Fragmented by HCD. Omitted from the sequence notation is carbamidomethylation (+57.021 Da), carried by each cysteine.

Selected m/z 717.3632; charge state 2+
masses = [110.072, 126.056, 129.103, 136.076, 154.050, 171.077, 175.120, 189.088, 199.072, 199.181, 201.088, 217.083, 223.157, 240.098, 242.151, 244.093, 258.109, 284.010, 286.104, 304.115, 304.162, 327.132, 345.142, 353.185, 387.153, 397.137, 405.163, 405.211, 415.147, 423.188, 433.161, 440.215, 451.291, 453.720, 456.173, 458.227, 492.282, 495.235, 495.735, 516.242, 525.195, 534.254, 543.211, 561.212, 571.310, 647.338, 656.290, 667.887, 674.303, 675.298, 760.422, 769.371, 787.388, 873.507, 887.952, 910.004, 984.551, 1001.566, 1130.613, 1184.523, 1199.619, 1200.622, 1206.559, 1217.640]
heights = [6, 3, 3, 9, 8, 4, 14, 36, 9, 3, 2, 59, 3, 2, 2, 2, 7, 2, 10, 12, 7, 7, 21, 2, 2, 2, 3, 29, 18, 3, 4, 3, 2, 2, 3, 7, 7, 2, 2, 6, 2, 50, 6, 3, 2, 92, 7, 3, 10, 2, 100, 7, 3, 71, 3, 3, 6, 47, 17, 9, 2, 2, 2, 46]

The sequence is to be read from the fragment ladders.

A precursor at m/z 717.3632 with charge 2+ means a neutral mass of 1432.712 Da.

Reading from the C-terminal end, the y series starts at water plus a proton (19.018):
y1 175.120: +156.102 = R
y2 304.162: +129.042 = E
y3 405.211: +101.049 = T
y4 534.254: +129.043 = E
y5 647.338: +113.084 = L/I
y6 760.422: +113.084 = L/I
y7 873.507: +113.085 = L/I
y8 1001.566: +128.059 = Q
y9 1130.613: +129.047 = E
y10 1217.640: +87.027 = S
MH+ - last y ion: 216.08 = possibly D + T, or E + S (order not shown)

b-ion series, N-terminus onward, starting at 1.007 (a proton):
b2 217.083: +216.076 = possibly D + T, or E + S (order not shown)
b3 304.115: +87.032 = S
b4 433.161: +129.046 = E
b5 561.212: +128.051 = Q
b6 674.303: +113.091 = L/I
b7 787.388: +113.085 = L/I

From these steps alone: {216.076}SEQLLLETER. I and L are not distinguished.

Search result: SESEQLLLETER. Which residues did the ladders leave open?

216.076: SE, 216.075 by calculation
Calculated mass 1432.705 Da; observed 1432.712 Da.

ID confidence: very strong, 99%
Ion assignments: 175.120 [y1+], 304.162 [y2+], 405.211 [y3+], 534.254 [y4+], 647.338 [y5+], 760.422 [y6+], 873.507 [y7+], 1001.566 [y8+], 1130.613 [y9+], 1217.640 [y10+], 217.083 [b2+], 304.115 [b3+], 433.161 [b4+], 561.212 [b5+], 674.303 [b6+], 787.388 [b7+], 516.242 [y4-H2O+], 492.282 [y8-H2O++], 1200.622 [y10-NH3+], 199.072 [b2-H2O+], 286.104 [b3-H2O+], 415.147 [b4-H2O+], 543.211 [b5-H2O+], 656.290 [b6-H2O+], 769.371 [b7-H2O+], 189.088 [a2+], 405.163 [a4+], 240.098 [int(EQ-H2O)], 242.151 [int(QL)], 258.109 [int(EQ)], 327.132 [int(SEQ-H2O)], 345.142 [int(SEQ)], 458.227 [int(SEQL)]